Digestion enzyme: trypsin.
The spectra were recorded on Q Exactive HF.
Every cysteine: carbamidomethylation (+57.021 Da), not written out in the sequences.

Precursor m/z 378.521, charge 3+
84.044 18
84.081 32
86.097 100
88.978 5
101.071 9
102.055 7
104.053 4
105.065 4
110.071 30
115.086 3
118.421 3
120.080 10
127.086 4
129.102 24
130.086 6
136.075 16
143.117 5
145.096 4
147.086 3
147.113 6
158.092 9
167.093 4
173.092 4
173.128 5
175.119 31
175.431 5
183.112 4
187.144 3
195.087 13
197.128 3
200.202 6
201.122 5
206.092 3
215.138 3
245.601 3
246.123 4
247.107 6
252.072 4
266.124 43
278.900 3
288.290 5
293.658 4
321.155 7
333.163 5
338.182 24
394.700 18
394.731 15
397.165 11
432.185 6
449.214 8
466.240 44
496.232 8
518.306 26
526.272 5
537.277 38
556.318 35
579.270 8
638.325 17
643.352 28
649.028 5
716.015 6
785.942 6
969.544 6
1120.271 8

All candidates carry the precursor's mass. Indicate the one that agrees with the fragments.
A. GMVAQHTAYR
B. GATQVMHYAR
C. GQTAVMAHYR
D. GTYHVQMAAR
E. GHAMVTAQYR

E, namely GHAMVTAQYR. In terms of matched b and y ions, the counts are 2 for A, 1 for B, 2 for C, 2 for D and 9 for E.

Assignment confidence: confident
Assigned peaks: 175.119 (y1), 338.182 (y2), 466.240 (y3), 537.277 (y4), 638.325 (y5), 195.087 (b2), 266.124 (b3), 397.165 (b4), 496.232 (b5), 158.092 (y1-NH3), 321.155 (y2-NH3), 449.214 (y3-NH3), 579.270 (b6-H2O), 167.093 (a2), 84.044 (imm(Q-NH3)), 101.071 (imm(Q)), 104.053 (imm(M)), 110.071 (imm(H)), 136.075 (imm(Y))